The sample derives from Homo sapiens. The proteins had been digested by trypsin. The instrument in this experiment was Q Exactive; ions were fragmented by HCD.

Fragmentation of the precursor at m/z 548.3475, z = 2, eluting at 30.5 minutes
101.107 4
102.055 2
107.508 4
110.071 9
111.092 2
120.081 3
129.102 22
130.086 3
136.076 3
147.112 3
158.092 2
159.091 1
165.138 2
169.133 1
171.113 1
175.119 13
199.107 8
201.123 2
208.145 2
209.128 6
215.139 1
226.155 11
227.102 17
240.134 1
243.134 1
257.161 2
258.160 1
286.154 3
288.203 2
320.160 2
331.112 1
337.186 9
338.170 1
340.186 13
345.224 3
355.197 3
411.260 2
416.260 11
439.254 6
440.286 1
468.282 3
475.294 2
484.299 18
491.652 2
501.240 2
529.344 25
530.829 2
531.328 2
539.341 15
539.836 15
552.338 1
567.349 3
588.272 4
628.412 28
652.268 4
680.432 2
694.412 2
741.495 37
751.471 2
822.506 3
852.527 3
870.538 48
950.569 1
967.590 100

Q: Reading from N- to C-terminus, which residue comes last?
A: R, arginine.

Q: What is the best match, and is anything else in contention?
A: KPELVLAAVR
Certainty: 99%

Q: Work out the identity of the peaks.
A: 175.119 (y1); 345.224 (y3); 416.260 (y4); 529.344 (y5); 628.412 (y6); 741.495 (y7); 870.538 (y8); 967.590 (y9); 484.299 (y9 2+); 226.155 (b2); 355.197 (b3); 468.282 (b4); 567.349 (b5); 680.432 (b6); 751.471 (b7); 822.506 (b8); 158.092 (y1-NH3); 257.161 (y2-NH3); 852.527 (y8-H2O); 950.569 (y9-NH3); 475.294 (y9-H2O 2+); 208.145 (b2-H2O); 209.128 (b2-NH3); 337.186 (b3-H2O); 338.170 (b3-NH3); 101.107 (a1); 440.286 (a4); 539.341 (precursor-H2O 2+); 539.836 (precursor-NH3 2+); 171.113 (int(AV)); 199.107 (int(PE-CO)); 215.139 (int(EL-CO)); 227.102 (int(PE)); 243.134 (int(EL)); 340.186 (int(PEL)); 439.254 (int(PELV)); 552.338 (int(PELVL)); 102.055 (imm(E))

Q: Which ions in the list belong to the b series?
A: b2, b3, b4, b5, b6, b7 and b8.

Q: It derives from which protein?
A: Protein unc-45 homolog B (UNC45B, Q8IWX7), residues 192 to 201.